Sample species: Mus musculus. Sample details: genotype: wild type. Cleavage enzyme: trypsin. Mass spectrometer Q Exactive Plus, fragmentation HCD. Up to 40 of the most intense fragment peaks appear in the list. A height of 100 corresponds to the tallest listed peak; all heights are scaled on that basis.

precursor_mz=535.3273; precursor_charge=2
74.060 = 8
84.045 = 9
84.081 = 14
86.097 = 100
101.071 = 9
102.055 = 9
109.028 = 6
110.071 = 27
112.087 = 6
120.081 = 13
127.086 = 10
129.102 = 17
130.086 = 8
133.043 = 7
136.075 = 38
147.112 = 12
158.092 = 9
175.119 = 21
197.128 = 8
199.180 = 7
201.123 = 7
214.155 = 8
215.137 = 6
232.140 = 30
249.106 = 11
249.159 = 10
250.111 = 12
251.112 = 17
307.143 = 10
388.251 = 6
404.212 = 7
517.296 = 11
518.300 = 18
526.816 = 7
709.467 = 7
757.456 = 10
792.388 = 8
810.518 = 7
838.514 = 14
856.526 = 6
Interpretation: [+57.0215]-RVVLLAEGR - 0.80 or none of these - 0.20
Fragment assignments:
84.045  immonium E-H2O
86.097  immonium L/I
102.055  immonium E
112.087  immonium R-NH3
158.092  y1-NH3
175.119  y1
232.140  y2
526.816  parent-NH3^2
709.467  b6
757.456  y7
810.518  a7
838.514  b7
856.526  y8